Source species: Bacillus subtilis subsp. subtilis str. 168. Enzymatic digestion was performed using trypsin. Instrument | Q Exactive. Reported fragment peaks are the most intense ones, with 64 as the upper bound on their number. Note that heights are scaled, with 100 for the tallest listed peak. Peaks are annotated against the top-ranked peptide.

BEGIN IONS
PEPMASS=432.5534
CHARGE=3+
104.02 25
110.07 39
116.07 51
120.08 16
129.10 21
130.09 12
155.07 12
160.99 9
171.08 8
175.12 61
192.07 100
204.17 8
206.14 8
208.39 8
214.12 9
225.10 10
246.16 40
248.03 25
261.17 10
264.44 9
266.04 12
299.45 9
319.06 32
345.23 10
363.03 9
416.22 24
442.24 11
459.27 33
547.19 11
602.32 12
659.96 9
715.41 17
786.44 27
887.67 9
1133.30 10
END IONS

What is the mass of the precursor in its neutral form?
It comes to 1294.638 Da, via (m/z − 1.00728) × 3.

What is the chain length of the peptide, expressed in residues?
Residues: 12.

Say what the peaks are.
{"y1": 175.12, "y2": 246.16, "y3": 345.23, "y4": 459.27, "y5": 602.32, "y6": 715.41, "y7": 786.44, "y4-NH3": 442.24, "imm. H": 110.07}

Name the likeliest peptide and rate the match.
  NGNSHAIE(me)NVAR (fairly high, 90%)

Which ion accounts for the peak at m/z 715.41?
m/z 715.41 represents y6, namely the last 6 residues (IENVAR), charge 1+.

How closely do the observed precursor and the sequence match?
We calculate m/z 432.5532, so the error is +0.4 ppm.

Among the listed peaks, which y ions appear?
y1, y2, y3, y4, y5, y6 and y7.